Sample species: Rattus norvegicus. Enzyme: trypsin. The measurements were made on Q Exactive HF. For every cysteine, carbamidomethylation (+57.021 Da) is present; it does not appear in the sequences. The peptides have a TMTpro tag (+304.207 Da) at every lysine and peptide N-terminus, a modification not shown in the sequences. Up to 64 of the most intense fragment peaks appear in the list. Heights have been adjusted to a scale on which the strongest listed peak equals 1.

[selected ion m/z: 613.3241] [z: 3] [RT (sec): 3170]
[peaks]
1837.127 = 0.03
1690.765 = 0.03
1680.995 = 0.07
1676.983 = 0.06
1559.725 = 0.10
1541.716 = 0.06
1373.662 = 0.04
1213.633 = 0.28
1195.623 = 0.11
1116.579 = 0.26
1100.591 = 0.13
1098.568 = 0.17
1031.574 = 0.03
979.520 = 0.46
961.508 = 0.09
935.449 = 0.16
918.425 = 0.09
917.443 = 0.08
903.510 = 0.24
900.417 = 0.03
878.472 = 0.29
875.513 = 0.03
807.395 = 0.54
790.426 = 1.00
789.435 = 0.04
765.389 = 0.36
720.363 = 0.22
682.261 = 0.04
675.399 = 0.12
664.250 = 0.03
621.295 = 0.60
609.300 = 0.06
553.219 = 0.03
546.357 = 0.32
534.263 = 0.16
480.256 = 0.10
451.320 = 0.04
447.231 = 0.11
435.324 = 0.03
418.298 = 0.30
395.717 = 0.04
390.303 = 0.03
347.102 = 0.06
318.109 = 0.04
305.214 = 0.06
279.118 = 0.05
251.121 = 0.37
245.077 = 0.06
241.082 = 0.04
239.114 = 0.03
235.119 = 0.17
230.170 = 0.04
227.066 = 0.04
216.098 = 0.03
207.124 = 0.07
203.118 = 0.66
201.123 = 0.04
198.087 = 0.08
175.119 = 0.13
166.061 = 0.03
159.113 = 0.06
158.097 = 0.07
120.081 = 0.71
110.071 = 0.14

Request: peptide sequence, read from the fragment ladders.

Precursor at m/z 613.3241 and 3+, hence neutral mass 1836.950 Da.

Series: y; read from: C-terminus; start: water plus a proton (19.018):
y1 175.119: +156.101 = R
y(n) 447.231: +272.112 = a gap, left open
y(n) 534.263: +87.032 = S
y(n) 621.295: +87.032 = S
y(n) 720.363: +99.068 = V
y(n) 807.395: +87.032 = S
y(n) 935.449: +128.054 = Q
Subtracting the last y ion from MH+: 902.51 = a gap, left open

b fragments, read from the N-terminus, starting with one proton (1.007):
b1 418.298: +417.291 = L/I with the terminal +304.21
b2 546.357: +128.059 = Q
b3 675.399: +129.042 = E
b4 790.426: +115.027 = D
b5 903.510: +113.084 = L/I
b6 1031.574: +128.064 = Q

The steps fix LQEDLQSVSS<gap 272.112>R, where a mass stands for residues that they leave open. Each L may be isoleucine.

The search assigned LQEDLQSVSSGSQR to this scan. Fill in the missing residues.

272.112 = GSQ (calculated 272.112)
Its calculated mass is 1836.950 Da, and the precursor gives 1836.950.

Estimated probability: 99%
Interpreted peaks:
ion	m/z
y1	175.119
int QS-H2O	198.087
int QS	216.098
int ED-H2O	227.066
int ED	245.077
intact tag	305.214
a1	390.303
b1	418.298
y4	447.231
y5	534.263
b2	546.357
y6	621.295
b3	675.399
y7	720.363
b4	790.426
y8	807.395
a5	875.513
b5	903.510
y9-H2O	917.443
y9-NH3	918.425
y9	935.449
b6	1031.574
b7-H2O	1100.591